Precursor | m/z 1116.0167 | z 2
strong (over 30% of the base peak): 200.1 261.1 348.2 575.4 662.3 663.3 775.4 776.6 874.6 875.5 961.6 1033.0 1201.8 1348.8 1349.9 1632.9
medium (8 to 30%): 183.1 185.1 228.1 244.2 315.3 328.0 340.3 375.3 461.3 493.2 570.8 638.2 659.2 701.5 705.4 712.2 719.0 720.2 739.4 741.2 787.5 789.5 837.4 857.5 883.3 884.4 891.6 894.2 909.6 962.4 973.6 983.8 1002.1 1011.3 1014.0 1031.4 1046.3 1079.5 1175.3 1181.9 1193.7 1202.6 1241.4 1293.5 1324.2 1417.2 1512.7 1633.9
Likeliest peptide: NLM[Oxidation]DDDYFNNVVLSNISNK (0.99)
Molecular formula: C95H147N25O35S
Explained intensity: 49%
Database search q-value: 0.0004
From protein: Fimbrial assembly family protein (Ccel_2407, B8I5K1)
Position in protein: 147-165
Precursor neutral mass: 2230.019 Da
Interpreted peaks:
a2 200.1
b2 228.1
y2-NH3 244.2
y2 261.1
y3 348.2
b3 375.3
y4 461.3
y5 575.4
y6 662.3
y6 iso1 663.3
y7 775.4
y7 iso1 776.6
y8-NH3 857.5
y8 874.6
y8 iso1 875.5
b7 883.3
y9 973.6
y11 1201.8
y11 iso1 1202.6
b10-NH3 1241.4
y12 1348.8
y12 iso1 1349.9

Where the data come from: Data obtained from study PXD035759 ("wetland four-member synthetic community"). Recorded for this sample: organism: Ruminiclostridium cellulolyticum + Desulfovibrio vulgaris + Methanospirillum hungatei + Methanosaeta concilii; strain: H10 + Hildenborough + JF-1 + GP6; material: cells (quad-culture cell pellet); medium: modified VM medium with 10 g/L cellulose. Cleaved with trypsin. Spectra were acquired by HCD fragmentation; the instrument was LTQ Orbitrap Elite. Fragment masses are of low resolution, good to about 0.5 m/z.